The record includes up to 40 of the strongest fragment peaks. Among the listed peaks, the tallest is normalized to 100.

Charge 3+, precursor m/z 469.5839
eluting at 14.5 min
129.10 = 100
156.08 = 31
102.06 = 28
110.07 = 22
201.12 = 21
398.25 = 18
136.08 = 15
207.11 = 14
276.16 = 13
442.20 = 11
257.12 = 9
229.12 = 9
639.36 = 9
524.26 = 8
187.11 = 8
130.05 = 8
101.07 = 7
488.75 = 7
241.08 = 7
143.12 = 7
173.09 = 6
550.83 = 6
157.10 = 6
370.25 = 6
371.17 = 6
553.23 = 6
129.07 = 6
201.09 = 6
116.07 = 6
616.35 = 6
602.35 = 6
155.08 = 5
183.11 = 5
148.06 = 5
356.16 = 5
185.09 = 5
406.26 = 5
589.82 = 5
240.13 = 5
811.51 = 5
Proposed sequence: VETDTGKTVTVKE
Probability correct: 90%
PTMs: none; Mass error: -0.1 ppm; Matched intensity: 19%; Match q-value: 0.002; Stretches of unproven order: V1-E2, T3-V11
Assigned peaks:
ion	m/z
y1	148.06
y2	276.16
y11 2+	589.82
b2	229.12
y1-H2O	130.05
a2	201.12
imm(E)	102.06

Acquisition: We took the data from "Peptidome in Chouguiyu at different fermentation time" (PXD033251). Organism of origin: Siniperca chuatsi. Conditions of this sample: material: fermented fish (Chouguiyu); treatment: spontaneous fermentation; time: 8 days fermentation; extract: peptide extract (0.01 M HCl, ethanol deproteinised). Enzyme: none (no digestion step). Fragment spectra were generated by HCD and measured on Q Exactive HF.